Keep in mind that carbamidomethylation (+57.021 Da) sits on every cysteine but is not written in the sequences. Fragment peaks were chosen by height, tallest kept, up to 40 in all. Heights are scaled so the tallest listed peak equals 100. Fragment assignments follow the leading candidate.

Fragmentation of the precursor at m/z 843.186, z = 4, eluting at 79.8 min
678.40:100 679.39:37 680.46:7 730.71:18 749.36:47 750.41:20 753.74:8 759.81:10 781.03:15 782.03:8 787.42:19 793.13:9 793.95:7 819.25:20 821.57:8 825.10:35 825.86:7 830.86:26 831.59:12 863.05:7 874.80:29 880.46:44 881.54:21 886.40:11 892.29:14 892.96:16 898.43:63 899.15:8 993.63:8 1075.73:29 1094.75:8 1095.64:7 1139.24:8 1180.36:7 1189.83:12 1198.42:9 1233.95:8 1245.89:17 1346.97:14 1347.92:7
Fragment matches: 678.40 = y5, 749.36 = y6, 880.46 = y7, 993.63 = y8, 1094.75 = y9, 730.71 = b19(3+), 1245.89 = b22(2+), 830.86 = b22(3+), 874.80 = b23(3+), 1346.97 = b24(2+), 898.43 = b24(3+), 679.39 = y5+i, 750.41 = y6+i, 881.54 = y7+i
Leading candidate: LLGDDPKEEEKLESHLQNLSTLMAPTYK[Acetyl]K
Certainty: 85%
Modified residues: acetylation on K28
Share of listed intensity explained: 59%
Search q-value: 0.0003

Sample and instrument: The protein sample was treated with trypsin for digestion. The peptide ions were fragmented by CID; the mass spectrometer was LTQ Orbitrap Elite. Expect fragment mass errors of up to 0.5 m/z.